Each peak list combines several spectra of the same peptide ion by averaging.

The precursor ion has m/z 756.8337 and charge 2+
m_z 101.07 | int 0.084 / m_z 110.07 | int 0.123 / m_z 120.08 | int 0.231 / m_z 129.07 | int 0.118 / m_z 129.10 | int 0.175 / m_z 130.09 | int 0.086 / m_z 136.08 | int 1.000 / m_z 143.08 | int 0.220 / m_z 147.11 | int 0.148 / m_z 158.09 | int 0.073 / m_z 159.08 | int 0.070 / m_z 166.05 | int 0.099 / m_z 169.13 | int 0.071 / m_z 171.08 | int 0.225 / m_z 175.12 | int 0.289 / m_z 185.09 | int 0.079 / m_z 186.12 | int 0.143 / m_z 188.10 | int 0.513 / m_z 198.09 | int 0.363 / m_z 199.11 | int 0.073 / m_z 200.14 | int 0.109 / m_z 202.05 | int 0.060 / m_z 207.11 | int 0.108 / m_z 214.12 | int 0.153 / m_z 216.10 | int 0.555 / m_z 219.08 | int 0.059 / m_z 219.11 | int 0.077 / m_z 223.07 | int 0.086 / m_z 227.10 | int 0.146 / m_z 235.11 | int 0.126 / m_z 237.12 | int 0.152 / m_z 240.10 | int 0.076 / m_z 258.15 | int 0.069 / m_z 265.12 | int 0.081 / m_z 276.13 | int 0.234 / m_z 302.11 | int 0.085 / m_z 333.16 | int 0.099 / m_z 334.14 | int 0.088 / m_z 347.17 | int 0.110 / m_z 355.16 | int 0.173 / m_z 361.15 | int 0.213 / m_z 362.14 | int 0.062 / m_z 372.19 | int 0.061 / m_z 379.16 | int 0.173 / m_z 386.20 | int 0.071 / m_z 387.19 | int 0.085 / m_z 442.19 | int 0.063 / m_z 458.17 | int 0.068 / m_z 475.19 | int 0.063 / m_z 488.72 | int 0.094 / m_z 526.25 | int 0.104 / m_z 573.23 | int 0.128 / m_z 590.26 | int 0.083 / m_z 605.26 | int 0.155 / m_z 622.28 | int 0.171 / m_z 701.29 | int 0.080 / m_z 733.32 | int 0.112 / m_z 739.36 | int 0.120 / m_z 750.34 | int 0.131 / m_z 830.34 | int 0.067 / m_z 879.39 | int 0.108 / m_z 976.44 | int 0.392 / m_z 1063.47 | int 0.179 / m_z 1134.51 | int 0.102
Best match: NTYASPEQW(diox)QEK, 99%
PTMs: dioxidation on W9 | Formula: C65H93N17O25 | From protein: Phosphoenolpyruvate carboxykinase (ATP) (pckA, P22259) | Location: 498-509 | Organism: Escherichia coli | Residues whose order the peaks leave open: N1-T2, W9-E11
Interpreted peaks:
  101.07 immonium Q
  129.10 y1-H2O
  130.09 y1-NH3
  136.08 immonium Y
  147.11 y1
  159.08 internal AS
  185.09 internal SP
  188.10 a2
  198.09 b2-H2O
  199.11 internal PE-CO
  207.11 internal YA-CO
  216.10 b2
  227.10 internal PE
  235.11 internal YA
  237.12 internal TY-CO
  258.15 y2-H2O
  265.12 internal TY
  355.16 internal PEQ
  361.15 b3-H2O
  362.14 b3-NH3
  379.16 b3
  386.20 y3-H2O
  387.19 y3-NH3
  442.19 internal SPEQ
  475.19 internal QW(diox)Q
  488.72 y7(2+)
  573.23 internal PEQW(diox)
  605.26 y4-NH3
  622.28 y4
  701.29 internal PEQW(diox)Q
  733.32 y5-NH3
  750.34 y5
  830.34 internal PEQW(diox)QE
  879.39 y6
  976.44 y7
  1063.47 y8
  1134.51 y9

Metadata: Source species: Escherichia coli. Which fragmentation method? HCD.